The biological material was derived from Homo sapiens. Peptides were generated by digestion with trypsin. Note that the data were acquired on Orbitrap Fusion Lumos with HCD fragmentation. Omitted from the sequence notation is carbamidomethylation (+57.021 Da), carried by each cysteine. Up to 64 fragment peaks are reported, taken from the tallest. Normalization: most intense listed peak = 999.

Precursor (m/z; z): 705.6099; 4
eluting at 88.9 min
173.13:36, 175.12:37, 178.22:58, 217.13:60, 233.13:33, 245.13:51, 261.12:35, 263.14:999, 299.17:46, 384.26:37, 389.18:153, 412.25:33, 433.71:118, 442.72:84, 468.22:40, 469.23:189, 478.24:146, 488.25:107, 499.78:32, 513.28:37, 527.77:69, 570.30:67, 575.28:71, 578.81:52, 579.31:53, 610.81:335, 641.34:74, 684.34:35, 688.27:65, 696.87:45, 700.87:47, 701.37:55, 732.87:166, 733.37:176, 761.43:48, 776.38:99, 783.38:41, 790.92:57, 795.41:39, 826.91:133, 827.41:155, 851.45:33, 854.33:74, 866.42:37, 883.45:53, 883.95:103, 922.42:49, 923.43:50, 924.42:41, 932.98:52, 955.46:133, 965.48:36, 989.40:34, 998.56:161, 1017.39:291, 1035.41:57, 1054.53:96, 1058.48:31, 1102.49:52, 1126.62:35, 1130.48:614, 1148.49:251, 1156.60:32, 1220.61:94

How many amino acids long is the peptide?
27 residues long.

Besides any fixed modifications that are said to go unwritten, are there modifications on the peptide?
Modified: yes (oxidation on M21).

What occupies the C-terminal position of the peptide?
Arginine, i.e. R.

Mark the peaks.
610.81 -> y11++; 469.23 -> b10-H2O++; 733.37 -> y13++ isotope; 732.87 -> y13++; 827.41 -> y15++ isotope; 478.24 -> b10++; 826.91 -> y15++; 955.46 -> b10; 433.71 -> b9-H2O++; 488.25 -> internal PAFTA; 883.95 -> y16++ isotope; 776.38 -> y14++; 1054.53 -> b11; 1220.61 -> y11; 442.72 -> b9++; 527.77 -> b11++; 701.37 -> y13-CH4SO++ isotope; 883.45 -> y16++; 579.31 -> y11-CH4SO++ isotope; 932.98 -> y17++; 578.81 -> y11-CH4SO++; 761.43 -> y6; 700.87 -> y13-CH4SO++; 783.38 -> b8; 468.22 -> b5; 866.42 -> b9-H2O; 175.12 -> y1; 965.48 -> y8; 684.34 -> y12++; 851.45 -> y16-CH4SO++; 1156.60 -> y11-CH4SO

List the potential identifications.
SAHATPAFTAVLTSPFPASGM(ox)PVKFDR
Match confidence: 95%

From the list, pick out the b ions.
b5, b8, b9, b10 and b11.

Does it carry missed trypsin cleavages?
Yes: after K24 (1 in all).

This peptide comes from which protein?
Collagen alpha-2(VIII) chain (COL8A2, P25067), residues 570 to 596.

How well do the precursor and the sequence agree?
Theory gives m/z 705.6101; the error is then -0.3 ppm.